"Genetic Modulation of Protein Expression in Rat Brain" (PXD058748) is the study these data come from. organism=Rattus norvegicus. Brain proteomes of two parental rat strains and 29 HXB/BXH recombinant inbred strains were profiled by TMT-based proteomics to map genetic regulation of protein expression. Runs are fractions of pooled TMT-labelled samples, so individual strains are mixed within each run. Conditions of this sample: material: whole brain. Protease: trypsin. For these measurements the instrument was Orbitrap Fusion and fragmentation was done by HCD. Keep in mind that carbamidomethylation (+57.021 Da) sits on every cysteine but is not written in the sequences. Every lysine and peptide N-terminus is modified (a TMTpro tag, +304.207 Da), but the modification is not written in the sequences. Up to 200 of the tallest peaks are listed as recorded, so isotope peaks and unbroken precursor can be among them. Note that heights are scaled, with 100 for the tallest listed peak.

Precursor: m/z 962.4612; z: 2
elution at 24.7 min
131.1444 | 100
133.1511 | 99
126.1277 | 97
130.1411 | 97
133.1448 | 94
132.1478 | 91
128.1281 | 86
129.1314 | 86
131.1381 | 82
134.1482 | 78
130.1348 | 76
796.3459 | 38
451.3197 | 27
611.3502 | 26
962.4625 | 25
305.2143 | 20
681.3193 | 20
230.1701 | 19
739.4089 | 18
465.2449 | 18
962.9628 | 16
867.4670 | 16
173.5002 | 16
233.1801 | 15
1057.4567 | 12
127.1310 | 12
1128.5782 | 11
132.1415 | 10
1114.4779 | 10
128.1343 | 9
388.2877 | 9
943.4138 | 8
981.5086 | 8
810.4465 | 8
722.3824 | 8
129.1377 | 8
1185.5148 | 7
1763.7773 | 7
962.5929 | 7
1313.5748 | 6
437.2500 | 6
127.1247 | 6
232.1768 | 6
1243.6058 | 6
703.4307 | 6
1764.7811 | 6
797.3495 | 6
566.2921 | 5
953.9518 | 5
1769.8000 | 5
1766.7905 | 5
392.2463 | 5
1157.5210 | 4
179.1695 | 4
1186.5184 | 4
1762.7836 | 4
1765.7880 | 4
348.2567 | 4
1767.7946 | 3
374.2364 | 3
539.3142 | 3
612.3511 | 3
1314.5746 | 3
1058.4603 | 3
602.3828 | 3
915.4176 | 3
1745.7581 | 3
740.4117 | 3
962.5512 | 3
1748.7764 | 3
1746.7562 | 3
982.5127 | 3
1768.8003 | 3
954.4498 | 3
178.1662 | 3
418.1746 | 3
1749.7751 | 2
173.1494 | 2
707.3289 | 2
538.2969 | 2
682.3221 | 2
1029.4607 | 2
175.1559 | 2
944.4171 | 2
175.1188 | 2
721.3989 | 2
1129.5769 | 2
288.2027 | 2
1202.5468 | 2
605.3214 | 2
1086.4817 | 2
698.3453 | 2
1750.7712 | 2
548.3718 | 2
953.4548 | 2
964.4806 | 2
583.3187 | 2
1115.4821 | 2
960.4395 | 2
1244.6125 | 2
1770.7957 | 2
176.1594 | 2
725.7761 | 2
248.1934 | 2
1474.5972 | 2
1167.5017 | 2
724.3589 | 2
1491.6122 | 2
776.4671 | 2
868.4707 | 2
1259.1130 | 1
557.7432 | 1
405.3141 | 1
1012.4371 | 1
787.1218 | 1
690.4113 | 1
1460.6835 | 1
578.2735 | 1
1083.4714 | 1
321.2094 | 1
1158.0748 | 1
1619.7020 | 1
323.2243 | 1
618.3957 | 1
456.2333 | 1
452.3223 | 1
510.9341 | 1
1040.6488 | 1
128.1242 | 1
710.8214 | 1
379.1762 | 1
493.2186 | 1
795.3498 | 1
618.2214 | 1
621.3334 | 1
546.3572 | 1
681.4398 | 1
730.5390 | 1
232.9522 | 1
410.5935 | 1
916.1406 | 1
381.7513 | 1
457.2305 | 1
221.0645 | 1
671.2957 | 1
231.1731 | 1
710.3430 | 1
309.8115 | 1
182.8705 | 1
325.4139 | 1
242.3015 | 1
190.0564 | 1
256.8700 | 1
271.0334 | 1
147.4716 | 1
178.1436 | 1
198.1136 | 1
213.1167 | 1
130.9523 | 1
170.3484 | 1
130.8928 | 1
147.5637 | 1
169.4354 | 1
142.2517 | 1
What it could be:
#1 CTDDFNGAQCK 99%
Modified residues: only the fixed ones; Elemental formula: C67[13C]14H128N18[15N]4O27S2; Bond coverage: 10 of 10; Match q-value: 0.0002; Species: Rattus norvegicus; Observed mass: 1922.908 Da; Order taken from the database: none
Interpreted peaks: 451.3197 y(1), 611.3502 y(2), 739.4089 y(3), 810.4465 y(4), 867.4670 y(5), 981.5086 y(6), 1128.5782 y(7), 1243.6058 y(8), 465.2449 b(1), 566.2921 b(2), 681.3193 b(3), 796.3459 b(4), 943.4138 b(5), 1057.4567 b(6), 1114.4779 b(7), 1185.5148 b(8), 1313.5748 b(9), 721.3989 y(3)-18, 722.3824 y(3)-17, 964.4806 y(6)-17, 1167.5017 b(8)-18, 437.2500 a(1), 538.2969 a(2), 915.4176 a(5), 1029.4607 a(6), 1086.4817 a(7), 1157.5210 a(8), 953.4548 parent-18^2, 953.9518 parent-17^2, 962.4625 parent^2, 305.2143 whole tag, 126.1277 tag reporter, 127.1247 tag reporter, 127.1310 tag reporter, 128.1242 tag reporter, 128.1281 tag reporter, 128.1343 tag reporter, 129.1314 tag reporter, 129.1377 tag reporter, 130.1348 tag reporter, 130.1411 tag reporter, 131.1381 tag reporter, 131.1444 tag reporter, 132.1415 tag reporter, 132.1478 tag reporter, 133.1448 tag reporter, 133.1511 tag reporter, 134.1482 tag reporter, 452.3223 y(1) M+1, 612.3511 y(2) M+1, 682.3221 b(3) M+1, 740.4117 y(3) M+1, 797.3495 b(4) M+1, 868.4707 y(5) M+1, 944.4171 b(5) M+1, 954.4498 parent-17^2 M+1, 962.9628 parent^2 M+1, 982.5127 y(6) M+1, 1058.4603 b(6) M+1, 1115.4821 b(7) M+1, 1129.5769 y(7) M+1, 1186.5184 b(8) M+1, 1244.6125 y(8) M+1, 1314.5746 b(9) M+1